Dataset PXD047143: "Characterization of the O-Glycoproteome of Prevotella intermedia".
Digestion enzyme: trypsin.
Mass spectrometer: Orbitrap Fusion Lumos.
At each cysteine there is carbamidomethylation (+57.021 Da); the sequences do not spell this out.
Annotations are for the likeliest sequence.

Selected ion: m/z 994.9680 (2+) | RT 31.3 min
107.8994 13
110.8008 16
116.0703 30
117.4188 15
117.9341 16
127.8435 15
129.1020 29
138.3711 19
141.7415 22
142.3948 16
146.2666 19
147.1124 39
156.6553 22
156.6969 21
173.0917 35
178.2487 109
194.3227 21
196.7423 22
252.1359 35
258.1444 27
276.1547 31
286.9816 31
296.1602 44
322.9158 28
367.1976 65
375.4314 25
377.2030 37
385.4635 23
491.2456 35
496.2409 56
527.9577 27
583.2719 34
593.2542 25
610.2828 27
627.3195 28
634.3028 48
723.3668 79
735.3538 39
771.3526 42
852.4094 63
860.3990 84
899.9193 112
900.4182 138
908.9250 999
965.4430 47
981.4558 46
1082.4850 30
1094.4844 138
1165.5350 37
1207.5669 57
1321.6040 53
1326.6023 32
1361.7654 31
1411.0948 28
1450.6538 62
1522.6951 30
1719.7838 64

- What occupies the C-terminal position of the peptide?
  K, lysine.

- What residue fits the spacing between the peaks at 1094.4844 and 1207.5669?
  gap=113.0825; residue=leucine or isoleucine (L/I); residue mass=113.0841

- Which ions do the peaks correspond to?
  147.1124 y1; 276.1547 y2; 377.2030 y3; 491.2456 y4; 634.3028 y5; 735.3538 y6; 965.4430 y8; 1094.4844 y9; 1207.5669 y10; 1321.6040 y11; 1450.6538 y12; 1719.7838 y15; 860.3990 y15²⁺; 908.9250 y16²⁺; 173.0917 b2; 367.1976 b4; 129.1020 y1-H2O; 258.1444 y2-H2O; 899.9193 y16-H2O²⁺; 900.4182 y16-NH3²⁺; 252.1359 b3-H2O; 296.1602 internal TPP; 496.2409 internal PPTAE; 610.2828 internal PPTAEN

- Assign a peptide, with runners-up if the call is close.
  ATPPTAENIEETTE[Methyl]NTEK
Reliability: 90%

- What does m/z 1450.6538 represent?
  For m/z 1450.6538, the assignment is y12: the last 12 residues (ENIEETTENTEK), charge 1+.

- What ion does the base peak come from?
  You are looking at y16²⁺ at m/z 908.9250, which corresponds to the last 16 residues (PPTAENIEETTENTEK), charge 2+.

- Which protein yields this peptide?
  Lipoprotein signal peptidase (lspA, A0A2G8I7Q1), residues 207 to 224.